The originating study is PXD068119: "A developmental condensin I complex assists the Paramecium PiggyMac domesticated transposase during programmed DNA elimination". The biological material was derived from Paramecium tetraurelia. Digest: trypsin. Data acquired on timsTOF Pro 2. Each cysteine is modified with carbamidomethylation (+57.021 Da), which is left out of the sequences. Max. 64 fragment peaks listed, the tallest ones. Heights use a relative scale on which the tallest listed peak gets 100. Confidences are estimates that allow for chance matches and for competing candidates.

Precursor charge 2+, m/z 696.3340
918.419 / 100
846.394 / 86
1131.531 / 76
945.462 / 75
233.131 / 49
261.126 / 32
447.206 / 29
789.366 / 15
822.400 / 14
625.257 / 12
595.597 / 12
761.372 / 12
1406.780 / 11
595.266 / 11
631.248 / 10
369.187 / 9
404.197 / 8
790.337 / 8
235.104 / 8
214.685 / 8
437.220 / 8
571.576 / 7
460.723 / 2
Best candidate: M[Oxidation]IWVGEEDQLR
Certainty: 90%
Chemical formula: C60H94N16O20S
Error: -1.2 ppm
Intensity explained: 60%
Cleavages seen: 4 of 10
Order taken from the database: M1-I2, E6-R11
Peak assignments:
- a2, 233.131
- b2, 261.126
- b3, 447.206
- y6, 789.366
- y7, 846.394
- y8, 945.462
- y9, 1131.531